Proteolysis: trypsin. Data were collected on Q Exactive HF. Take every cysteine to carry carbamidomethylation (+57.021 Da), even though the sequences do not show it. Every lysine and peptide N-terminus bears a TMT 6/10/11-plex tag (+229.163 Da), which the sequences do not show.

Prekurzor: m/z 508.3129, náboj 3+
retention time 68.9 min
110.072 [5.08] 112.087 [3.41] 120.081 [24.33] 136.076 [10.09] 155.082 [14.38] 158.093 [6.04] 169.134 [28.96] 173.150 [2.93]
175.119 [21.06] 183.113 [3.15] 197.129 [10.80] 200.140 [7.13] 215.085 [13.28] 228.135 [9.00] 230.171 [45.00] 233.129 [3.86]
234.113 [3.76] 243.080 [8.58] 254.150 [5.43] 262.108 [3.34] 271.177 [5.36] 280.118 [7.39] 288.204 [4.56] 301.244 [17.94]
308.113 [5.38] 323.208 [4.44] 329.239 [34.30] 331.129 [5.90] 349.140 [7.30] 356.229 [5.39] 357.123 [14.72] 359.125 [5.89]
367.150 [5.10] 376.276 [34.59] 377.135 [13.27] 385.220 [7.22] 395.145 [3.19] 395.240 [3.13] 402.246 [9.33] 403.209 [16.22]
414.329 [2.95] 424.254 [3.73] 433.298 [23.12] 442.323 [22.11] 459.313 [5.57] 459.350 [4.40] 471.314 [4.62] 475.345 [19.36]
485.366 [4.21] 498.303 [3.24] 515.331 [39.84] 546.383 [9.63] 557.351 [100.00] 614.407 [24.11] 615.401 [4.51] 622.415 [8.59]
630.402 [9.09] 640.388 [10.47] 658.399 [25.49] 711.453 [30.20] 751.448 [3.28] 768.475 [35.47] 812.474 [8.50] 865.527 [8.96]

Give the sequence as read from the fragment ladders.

The uncharged mass of the precursor at m/z 508.3129 (3+) is 1521.917 Da.

Reading from the C-terminal end, the y series starts at water plus a proton (19.018):
y1 175.119: +156.101 = R
y2 288.204: +113.085 = L/I
y3 402.246: +114.042 = N
y4 515.331: +113.085 = L/I
y6 711.453: +196.122 = tentatively P + V, order unknown
y7 768.475: +57.022 = G
y8 865.527: +97.052 = P
MH+ minus the last y ion: 657.40 = unidentified residues

b-ion series, N-terminus onward, starting at 1.007 (a proton):
b1 329.239: +328.232 = V with the terminal +229.16
b2 442.323: +113.084 = L/I
b3 557.351: +115.028 = D
b4 658.399: +101.048 = T
b6 812.474: +154.075 = tentatively G + P, order unknown

From these steps alone: VLDTPG{196.122}LNLR. Leu and Ile weigh the same, so both are written L.

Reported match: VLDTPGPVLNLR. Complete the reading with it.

196.122 Da is PV, whose residues add up to 196.121.
The whole peptide comes to 1521.908 Da, against 1521.917 measured.

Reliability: 0.99
Interpreted peaks: R-NH3 immonium (112.087); int PG (155.082); y1-NH3 (158.093); int PV-CO (169.134); y1 (175.119); int PV (197.129); int LN-CO (200.140); int LN (228.135); whole tag (230.171); int GPV (254.150); y2-NH3 (271.177); y2 (288.204); a1 (301.244); b1 (329.239); y6 2+ (356.229); y3-NH3 (385.220); y3 (402.246); a2 (414.329); int PVLN (424.254); b2 (442.323); y4-NH3 (498.303); y4 (515.331); b3 (557.351); a4 (630.402); b4-H2O (640.388); b4 (658.399); y6 (711.453); y7-NH3 (751.448); y7 (768.475); b6 (812.474); y8 (865.527)